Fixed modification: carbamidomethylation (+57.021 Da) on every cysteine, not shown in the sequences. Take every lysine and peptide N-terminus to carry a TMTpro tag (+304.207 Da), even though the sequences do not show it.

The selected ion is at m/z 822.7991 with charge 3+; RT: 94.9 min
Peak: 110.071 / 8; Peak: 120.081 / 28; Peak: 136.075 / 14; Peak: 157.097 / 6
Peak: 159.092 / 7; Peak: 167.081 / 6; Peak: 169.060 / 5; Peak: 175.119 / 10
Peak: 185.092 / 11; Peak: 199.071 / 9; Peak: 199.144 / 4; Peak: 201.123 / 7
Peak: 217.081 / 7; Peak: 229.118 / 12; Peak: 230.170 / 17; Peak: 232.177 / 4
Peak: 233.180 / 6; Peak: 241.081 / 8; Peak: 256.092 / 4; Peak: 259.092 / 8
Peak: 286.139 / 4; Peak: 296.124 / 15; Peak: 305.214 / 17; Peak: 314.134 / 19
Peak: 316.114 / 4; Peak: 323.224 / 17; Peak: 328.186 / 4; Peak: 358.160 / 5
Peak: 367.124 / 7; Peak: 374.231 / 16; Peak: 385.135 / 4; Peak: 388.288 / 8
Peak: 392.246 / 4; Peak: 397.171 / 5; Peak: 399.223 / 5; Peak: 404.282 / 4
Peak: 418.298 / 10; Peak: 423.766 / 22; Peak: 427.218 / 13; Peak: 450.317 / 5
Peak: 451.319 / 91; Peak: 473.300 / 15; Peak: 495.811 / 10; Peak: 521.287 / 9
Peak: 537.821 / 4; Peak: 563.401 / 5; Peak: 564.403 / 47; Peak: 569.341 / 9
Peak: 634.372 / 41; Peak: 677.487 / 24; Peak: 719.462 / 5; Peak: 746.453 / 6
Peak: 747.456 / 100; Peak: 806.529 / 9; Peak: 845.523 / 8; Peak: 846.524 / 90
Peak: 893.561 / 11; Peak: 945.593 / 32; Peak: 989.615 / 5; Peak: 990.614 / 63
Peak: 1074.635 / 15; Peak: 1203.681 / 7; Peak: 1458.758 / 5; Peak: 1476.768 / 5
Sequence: SELIVVEEGSEPSELIK
P(correct): 0.99
PTMs: only the fixed ones; Mass error: -0.3 ppm; Explained intensity: 73%; Bonds covered: 14 of 16; Taxon: Homo sapiens; Stretches of unproven order: G9-E11
Assignments:
157.097: internal PS-CO
167.081: internal PS-H2O
185.092: internal PS
199.071: internal SE-H2O
199.144: internal VV
201.123: internal VE-CO
217.081: internal SE
229.118: internal VE
241.081: internal EE-H2O
259.092: internal EE
296.124: internal SEP-H2O
305.214: tag ion
314.134: internal SEP
316.114: internal EEG
328.186: internal VVE
358.160: internal VEE
392.246: b1
427.218: internal PSEL
451.319: y1
495.811: y6++
521.287: b2
564.403: y2
634.372: b3
677.487: y3
719.462: a4
747.456: b4
806.529: y4
846.524: b5
893.561: y5
945.593: b6
990.614: y6
1074.635: b7
1203.681: b8
1458.758: b11-H2O
1476.768: b11

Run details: The biological material was derived from Homo sapiens. Peptides were generated by digestion with trypsin. How were the spectra acquired? On Orbitrap Exploris 480, using HCD.